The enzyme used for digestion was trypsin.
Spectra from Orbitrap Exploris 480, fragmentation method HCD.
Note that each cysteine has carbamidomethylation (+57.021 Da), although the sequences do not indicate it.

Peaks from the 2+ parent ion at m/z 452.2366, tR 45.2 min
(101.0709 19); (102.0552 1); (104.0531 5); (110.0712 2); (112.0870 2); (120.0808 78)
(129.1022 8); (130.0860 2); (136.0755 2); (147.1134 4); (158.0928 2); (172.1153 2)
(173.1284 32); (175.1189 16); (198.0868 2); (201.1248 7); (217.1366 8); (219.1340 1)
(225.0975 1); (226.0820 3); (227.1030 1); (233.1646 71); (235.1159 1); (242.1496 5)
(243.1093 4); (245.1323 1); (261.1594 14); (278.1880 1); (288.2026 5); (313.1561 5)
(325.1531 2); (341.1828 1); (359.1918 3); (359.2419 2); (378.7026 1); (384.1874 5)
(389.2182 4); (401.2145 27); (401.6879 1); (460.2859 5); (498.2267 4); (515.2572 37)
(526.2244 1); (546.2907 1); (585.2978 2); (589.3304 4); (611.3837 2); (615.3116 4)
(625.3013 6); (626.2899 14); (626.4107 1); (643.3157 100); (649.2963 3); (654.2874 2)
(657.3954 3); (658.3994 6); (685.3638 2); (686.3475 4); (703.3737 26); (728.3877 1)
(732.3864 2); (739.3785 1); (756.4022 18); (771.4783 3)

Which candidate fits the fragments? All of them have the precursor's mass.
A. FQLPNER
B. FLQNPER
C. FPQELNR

Candidate B. Matched b and y fragment ions: 5 for A, 8 for B and 5 for C.

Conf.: secure, 99%
Marked peaks: 175.1189 = y1 | 401.2145 = y3 | 515.2572 = y4 | 643.3157 = y5 | 756.4022 = y6 | 378.7026 = y6^2 | 261.1594 = b2 | 389.2182 = b3 | 158.0928 = y1-NH3 | 384.1874 = y3-NH3 | 498.2267 = y4-NH3 | 625.3013 = y5-H2O | 626.2899 = y5-NH3 | 313.1561 = y5-H2O^2 | 739.3785 = y6-NH3 | 233.1646 = a2 | 227.1030 = int. PE | 242.1496 = int. LQ | 243.1093 = int. QN | 101.0709 = immonium Q | 102.0552 = immonium E | 112.0870 = immonium R-NH3 | 120.0808 = immonium F
Another precursor seems to contribute: SINETLAR (2+), giving 201.1248 = b2 | 359.2419 = y3 | 460.2859 = y4 | 589.3304 = y5 | 703.3737 = y6